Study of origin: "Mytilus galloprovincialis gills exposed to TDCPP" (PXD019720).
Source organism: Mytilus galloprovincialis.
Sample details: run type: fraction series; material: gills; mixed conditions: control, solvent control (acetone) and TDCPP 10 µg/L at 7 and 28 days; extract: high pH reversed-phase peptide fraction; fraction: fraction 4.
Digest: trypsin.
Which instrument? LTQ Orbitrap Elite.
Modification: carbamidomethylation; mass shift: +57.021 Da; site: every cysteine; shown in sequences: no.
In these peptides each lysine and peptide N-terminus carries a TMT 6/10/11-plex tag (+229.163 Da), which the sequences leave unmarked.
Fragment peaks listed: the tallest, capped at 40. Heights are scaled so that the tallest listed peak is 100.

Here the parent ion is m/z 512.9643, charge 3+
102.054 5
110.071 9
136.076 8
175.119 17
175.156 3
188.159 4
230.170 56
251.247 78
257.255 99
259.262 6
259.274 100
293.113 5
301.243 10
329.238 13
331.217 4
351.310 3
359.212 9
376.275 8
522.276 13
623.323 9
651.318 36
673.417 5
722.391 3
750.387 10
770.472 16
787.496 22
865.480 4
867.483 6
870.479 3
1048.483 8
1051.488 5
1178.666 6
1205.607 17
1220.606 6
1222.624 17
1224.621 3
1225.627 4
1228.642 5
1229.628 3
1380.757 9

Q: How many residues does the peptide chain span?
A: 9 amino acid residues.

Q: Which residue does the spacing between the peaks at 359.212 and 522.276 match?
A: Taking the difference yields 163.064, in agreement with tyrosine (Y), residue mass 163.063.

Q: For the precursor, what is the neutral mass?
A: Take the m/z, subtract 1.00728, multiply what remains by 3, and you get 1535.871 Da.

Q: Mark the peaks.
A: [(175.119, "y1 +R"), (787.496, "y5"), (1178.666, "y8 +YEV"), (359.212, "b1 +E"), (522.276, "b2 +Y"), (651.318, "b3 +E"), (750.387, "b4 +V"), (673.417, "y4-NH3"), (770.472, "y5-NH3"), (331.217, "a1"), (623.323, "a3"), (722.391, "a4"), (102.054, "Imm-E"), (136.076, "Imm-Y"), (230.170, "intact tag")]

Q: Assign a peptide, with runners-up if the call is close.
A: EYEVPGTKR (confidence 0.99)

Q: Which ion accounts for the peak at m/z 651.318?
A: m/z 651.318 = b3; the first 3 residues (EYE), charge 1+.